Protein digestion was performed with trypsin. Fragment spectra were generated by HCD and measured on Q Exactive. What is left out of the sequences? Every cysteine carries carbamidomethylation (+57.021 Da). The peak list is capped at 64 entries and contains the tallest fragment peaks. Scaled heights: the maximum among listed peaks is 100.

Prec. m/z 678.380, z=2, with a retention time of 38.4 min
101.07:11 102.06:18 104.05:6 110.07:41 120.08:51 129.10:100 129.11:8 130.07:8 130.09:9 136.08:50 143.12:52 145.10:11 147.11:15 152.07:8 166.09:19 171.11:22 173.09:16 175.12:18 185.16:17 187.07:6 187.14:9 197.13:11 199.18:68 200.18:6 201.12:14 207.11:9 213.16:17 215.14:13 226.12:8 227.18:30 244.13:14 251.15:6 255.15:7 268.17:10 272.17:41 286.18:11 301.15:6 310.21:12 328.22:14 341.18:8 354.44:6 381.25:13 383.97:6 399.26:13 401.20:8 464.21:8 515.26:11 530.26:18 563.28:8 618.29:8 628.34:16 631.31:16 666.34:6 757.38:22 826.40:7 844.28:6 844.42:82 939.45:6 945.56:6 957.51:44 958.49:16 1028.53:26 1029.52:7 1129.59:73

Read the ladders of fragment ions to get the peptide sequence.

Since the precursor at m/z 678.380 has charge 2+, its neutral mass is 1354.745 Da.

y ions read from the C-terminal end; the starting point is water plus a proton (19.018):
y1 175.12: +156.10 = R
y2 272.17: +97.05 = P
y4 515.26: +243.09 = a gap that may be D + Q, or E + N, or G + W (this step gives no order)
y5 628.34: +113.08 = L/I
y6 757.38: +129.04 = E
y7 844.42: +87.04 = S
y8 957.51: +113.09 = L/I
y9 1028.53: +71.02 = A
y10 1129.59: +101.06 = T
The whole peptide (MH+) lies 226.16 above the last y ion, matching maybe L/I + L/I

Reading the b ions from the N-terminus, with a proton (1.007) as the start:
b2 227.18: +226.17 = maybe L/I + L/I
b3 328.22: +101.04 = T
b4 399.26: +71.04 = A

The steps fix <gap 226.17>TALSEL<gap 243.09>PR, where a mass stands for residues that they leave open. Any L could be I.

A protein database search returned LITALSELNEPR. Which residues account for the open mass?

LI weighs 226.168, for the gap of 226.17.
NE weighs 243.086, for the gap of 243.09.
The whole peptide comes to 1354.746 Da, against 1354.745 measured.

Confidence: high, 99%
Peaks accounted for: 102.06 immonium E, 129.11 immonium R, 145.10 int. TA-CO, 173.09 int. TA, 175.12 y_1, 187.14 int. IT-CO, 197.13 int. IT-H2O, 199.18 a_2, 201.12 int. LS, 215.14 int. IT, 227.18 b_2, 255.15 y_2-NH3, 268.17 int. ITA-H2O, 272.17 y_2, 286.18 int. ITA, 310.21 b_3-H2O, 328.22 b_3, 381.25 b_4-H2O, 399.26 b_4, 515.26 y_4, 628.34 y_5, 757.38 y_6, 826.40 y_7-H2O, 844.42 y_7, 957.51 y_8, 1028.53 y_9, 1129.59 y_10